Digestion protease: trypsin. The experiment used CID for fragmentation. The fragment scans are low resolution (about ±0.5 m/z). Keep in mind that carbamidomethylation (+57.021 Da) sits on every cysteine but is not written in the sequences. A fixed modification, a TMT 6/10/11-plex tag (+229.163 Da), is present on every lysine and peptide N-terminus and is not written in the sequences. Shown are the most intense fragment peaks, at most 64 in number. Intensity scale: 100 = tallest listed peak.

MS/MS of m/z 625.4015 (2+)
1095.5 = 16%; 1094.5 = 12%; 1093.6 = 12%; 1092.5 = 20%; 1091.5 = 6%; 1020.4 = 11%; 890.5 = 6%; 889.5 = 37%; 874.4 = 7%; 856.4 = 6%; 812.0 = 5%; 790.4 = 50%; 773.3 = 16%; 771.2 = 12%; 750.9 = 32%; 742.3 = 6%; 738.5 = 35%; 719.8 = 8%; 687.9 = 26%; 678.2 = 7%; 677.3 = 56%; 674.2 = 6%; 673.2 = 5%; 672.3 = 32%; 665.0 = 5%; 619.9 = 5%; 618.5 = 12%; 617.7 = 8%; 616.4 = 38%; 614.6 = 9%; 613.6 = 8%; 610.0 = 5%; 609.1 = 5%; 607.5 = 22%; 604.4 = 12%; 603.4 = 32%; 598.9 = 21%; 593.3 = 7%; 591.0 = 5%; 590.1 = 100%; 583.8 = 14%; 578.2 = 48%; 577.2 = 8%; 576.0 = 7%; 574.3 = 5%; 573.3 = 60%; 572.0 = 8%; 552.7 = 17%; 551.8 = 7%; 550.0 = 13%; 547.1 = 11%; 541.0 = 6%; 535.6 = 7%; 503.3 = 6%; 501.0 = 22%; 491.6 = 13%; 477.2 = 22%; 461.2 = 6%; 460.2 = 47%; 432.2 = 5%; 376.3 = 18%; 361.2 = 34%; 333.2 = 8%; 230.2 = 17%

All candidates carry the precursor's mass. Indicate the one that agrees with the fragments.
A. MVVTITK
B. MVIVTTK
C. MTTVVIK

Answer: B

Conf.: 99%
Identified fragments: 333.2 (a1) | 361.2 (b1) | 376.3 (y1) | 432.2 (a2) | 460.2 (b2) | 461.2 (b2 isotope) | 477.2 (y2) | 573.3 (b3) | 574.3 (b3 isotope) | 578.2 (y3) | 616.4 (p-H2O++) | 672.3 (b4) | 673.2 (b4 isotope) | 677.3 (y4) | 678.2 (y4 isotope) | 773.3 (b5) | 790.4 (y5) | 856.4 (b6-H2O) | 874.4 (b6) | 889.5 (y6) | 890.5 (y6 isotope)